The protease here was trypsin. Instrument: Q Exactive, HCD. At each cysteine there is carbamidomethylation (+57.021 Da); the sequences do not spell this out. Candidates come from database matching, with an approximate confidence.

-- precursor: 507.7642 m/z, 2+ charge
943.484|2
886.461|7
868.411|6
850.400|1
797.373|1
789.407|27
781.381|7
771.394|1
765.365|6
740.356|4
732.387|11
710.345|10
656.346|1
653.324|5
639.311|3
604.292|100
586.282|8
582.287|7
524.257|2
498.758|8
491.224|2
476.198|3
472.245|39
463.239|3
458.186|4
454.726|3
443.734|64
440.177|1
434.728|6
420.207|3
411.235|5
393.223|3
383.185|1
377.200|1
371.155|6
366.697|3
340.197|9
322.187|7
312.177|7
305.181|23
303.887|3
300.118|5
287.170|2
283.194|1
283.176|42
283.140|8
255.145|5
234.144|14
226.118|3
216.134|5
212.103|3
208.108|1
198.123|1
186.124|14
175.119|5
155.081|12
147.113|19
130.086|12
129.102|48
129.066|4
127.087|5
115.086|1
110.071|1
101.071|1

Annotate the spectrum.
147.113	y1
234.144	y2
305.181	y3
420.207	y4
604.292	y6
732.387	y7
366.697	y7++
789.407	y8
886.461	y9
443.734	y9++
943.484	y10
472.245	y10++
129.066	b2
226.118	b3
283.140	b4
411.235	b5
710.345	b8
781.381	b9
868.411	b10
129.102	y1-H2O
130.086	y1-NH3
216.134	y2-H2O
287.170	y3-H2O
586.282	y6-H2O
771.394	y8-H2O
434.728	y9-H2O++
463.239	y10-H2O++
208.108	b3-H2O
393.223	b5-H2O
850.400	b10-H2O
101.071	a2
198.123	a3
255.145	a4
498.758	p-H2O++
127.087	int. GP-CO
155.081	int. GP
186.124	int. GK
212.103	int. GPG
283.176	int. PGK
300.118	int. PSD
340.197	int. GPGK
371.155	int. PSDA
458.186	int. PSDAS
582.287	int. PGKPSD

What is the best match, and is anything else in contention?
1) AGPGKPSDASK [near certain, 99%]

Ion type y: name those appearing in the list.
y1, y2, y3, y4, y6, y7, y8, y9 and y10.

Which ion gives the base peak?
mz=604.292; ion=y6; description=the last 6 residues (PSDASK), charge 1+